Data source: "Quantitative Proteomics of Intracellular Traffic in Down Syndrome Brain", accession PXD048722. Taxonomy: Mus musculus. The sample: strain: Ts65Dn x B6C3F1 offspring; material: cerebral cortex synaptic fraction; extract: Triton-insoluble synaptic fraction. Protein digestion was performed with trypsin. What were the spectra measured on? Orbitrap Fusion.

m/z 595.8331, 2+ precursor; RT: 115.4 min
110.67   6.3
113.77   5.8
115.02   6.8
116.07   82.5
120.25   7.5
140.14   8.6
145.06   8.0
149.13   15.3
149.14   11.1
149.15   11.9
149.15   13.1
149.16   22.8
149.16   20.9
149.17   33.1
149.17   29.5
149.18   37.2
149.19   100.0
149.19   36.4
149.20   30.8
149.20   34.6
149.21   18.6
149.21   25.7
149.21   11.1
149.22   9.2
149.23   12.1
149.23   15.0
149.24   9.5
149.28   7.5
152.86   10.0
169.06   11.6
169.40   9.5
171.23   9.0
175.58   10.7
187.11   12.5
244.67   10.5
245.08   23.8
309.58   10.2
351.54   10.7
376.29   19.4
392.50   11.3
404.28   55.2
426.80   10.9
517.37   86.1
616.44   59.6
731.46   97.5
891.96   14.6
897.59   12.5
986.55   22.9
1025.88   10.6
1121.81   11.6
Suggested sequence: (+304.21)-VLVDEGSAP
Certainty: very high, 99%
Monoisotopic mass: 1189.6515 Da; Share of listed intensity explained: 38%; Bonds covered: 6 of 8; From protein: Lymphocyte-specific protein 1 (Lsp1, P19973); Location: 322-330; Organism: Mus musculus; Precursor neutral mass: 1189.652 Da; Order not fixed by the main ion series: E5-S7
Assigned peaks:
110.67   6.3 <none>
113.77   5.8 <none>
115.02   6.8 <none>
116.07   82.5 <y1>
120.25   7.5 <none>
140.14   8.6 <none>
145.06   8.0 <none>
149.13   15.3 <none>
149.14   11.1 <none>
149.15   11.9 <none>
149.15   13.1 <none>
149.16   22.8 <none>
149.16   20.9 <none>
149.17   33.1 <none>
149.17   29.5 <none>
149.18   37.2 <none>
149.19   100.0 <none>
149.19   36.4 <none>
149.20   30.8 <none>
149.20   34.6 <none>
149.21   18.6 <none>
149.21   25.7 <none>
149.21   11.1 <none>
149.22   9.2 <none>
149.23   12.1 <none>
149.23   15.0 <none>
149.24   9.5 <none>
149.28   7.5 <none>
152.86   10.0 <none>
169.06   11.6 <none>
169.40   9.5 <none>
171.23   9.0 <none>
175.58   10.7 <none>
187.11   12.5 <y2>
244.67   10.5 <none>
245.08   23.8 <none>
309.58   10.2 <none>
351.54   10.7 <none>
376.29   19.4 <a1>
392.50   11.3 <none>
404.28   55.2 <b1>
426.80   10.9 <none>
517.37   86.1 <b2>
616.44   59.6 <b3>
731.46   97.5 <b4>
891.96   14.6 <none>
897.59   12.5 <none>
986.55   22.9 <b7-H2O>
1025.88   10.6 <none>
1121.81   11.6 <none>